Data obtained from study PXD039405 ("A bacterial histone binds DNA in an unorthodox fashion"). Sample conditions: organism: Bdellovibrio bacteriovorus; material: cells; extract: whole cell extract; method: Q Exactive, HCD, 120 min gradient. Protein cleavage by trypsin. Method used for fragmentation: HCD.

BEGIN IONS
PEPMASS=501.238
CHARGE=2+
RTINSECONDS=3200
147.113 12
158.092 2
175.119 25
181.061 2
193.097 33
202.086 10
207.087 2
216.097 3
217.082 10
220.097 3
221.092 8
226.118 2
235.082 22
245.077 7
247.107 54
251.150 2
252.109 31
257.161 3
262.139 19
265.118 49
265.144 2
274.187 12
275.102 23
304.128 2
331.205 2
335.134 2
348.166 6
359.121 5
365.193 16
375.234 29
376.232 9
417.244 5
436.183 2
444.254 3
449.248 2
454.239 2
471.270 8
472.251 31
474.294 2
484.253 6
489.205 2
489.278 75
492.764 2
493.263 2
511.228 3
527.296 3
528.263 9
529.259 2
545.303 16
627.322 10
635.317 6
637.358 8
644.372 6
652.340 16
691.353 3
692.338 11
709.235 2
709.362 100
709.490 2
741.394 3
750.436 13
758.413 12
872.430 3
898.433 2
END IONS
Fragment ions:
* 175.119 = y1
* 274.187 = y2
* 375.234 = y3
* 489.278 = y4
* 652.340 = y5
* 709.362 = y6
* 872.430 = y7
* 158.092 = y1-NH3
* 257.161 = y2-NH3
* 471.270 = y4-H2O
* 472.251 = y4-NH3
* 635.317 = y5-NH3
* 691.353 = y6-H2O
* 692.338 = y6-NH3
* 275.102 = b2-H2O
* 265.118 = a2
* 193.097 = internal-YG-CO
* 216.097 = internal-NT
* 221.092 = internal-YG
* 335.134 = internal-GYN
* 436.183 = internal-GYNT
Best match: EYGYNTVR
Posterior probability: 99%
Mods: none
Formula: C44H64N12O15
Monoisotopic mass: 1000.4614 Da
Matched intensity: 57%
Bond coverage: 7 of 7
Taxon: Bdellovibrio bacteriovorus
Precursor neutral mass: 1000.461 Da
Probable second peptide in the scan: NHLYVIDK [z=2] - y1 147.113, b2 252.109, y2 262.139, b3 365.193, y4 474.294, b5 627.322, y5 637.358, y6 750.436